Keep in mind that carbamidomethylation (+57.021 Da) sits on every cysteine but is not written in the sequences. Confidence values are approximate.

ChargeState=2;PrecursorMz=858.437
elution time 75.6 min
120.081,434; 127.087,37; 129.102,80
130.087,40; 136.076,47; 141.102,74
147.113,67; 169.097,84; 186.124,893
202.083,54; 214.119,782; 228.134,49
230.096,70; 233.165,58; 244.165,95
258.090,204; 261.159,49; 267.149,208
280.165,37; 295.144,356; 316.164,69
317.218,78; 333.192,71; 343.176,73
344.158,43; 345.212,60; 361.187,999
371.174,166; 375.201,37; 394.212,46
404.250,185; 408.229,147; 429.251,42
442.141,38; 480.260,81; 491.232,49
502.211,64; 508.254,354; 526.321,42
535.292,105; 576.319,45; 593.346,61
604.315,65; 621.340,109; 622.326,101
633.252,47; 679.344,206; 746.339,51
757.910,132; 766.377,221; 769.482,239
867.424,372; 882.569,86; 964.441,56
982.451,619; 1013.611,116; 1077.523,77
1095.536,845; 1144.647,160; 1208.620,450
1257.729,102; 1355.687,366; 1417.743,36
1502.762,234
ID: NVFFILDTSGSMSGLK, 0.99
Modified residues: none; Explained intensity: 80%; Bond coverage: 13 of 15; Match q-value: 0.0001; Protein: Inter-alpha-trypsin inhibitor heavy chain H4-like (PSYICH_LOCUS13579, A0A9P0D302); Protein positions: 298-313; Residues the ladder does not order: N1-V2, G14-L15
Annotated peaks:
147.113	y1
317.218	y3
404.250	y4
535.292	y5
622.326	y6
679.344	y7
766.377	y8
867.424	y9
982.451	y10
1095.536	y11
1208.620	y12
1355.687	y13
1502.762	y14
214.119	b2
361.187	b3
508.254	b4
621.340	b5
129.102	y1-H2O
130.087	y1-NH3
964.441	y10-H2O
343.176	b3-H2O
344.158	b3-NH3
491.232	b4-NH3
604.315	b5-NH3
1077.523	b10-NH3
186.124	a2
333.192	a3
480.260	a4
593.346	a5
233.165	int(FI-CO)
261.159	int(FI)
267.149	int(FF-CO)
295.144	int(FF)
394.212	int(VFF)
408.229	int(FFI)
120.081	immonium F
Likely co-fragmented peptide: SNPCLMMIPTLLTPK (2+, m/z 858.45): b2 202.083, y2 244.165, y3 345.212, y7 769.482, y8 882.569, y9 1013.611, y10 1144.647, y11 1257.729

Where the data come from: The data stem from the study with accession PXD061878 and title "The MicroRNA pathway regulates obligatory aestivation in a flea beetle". The sample comes from Psylliodes chrysocephalus. Sample details: material: whole body, adult females (pool of 4). Protein cleavage by trypsin. Peptides were fragmented with HCD and the spectra were recorded on Q Exactive.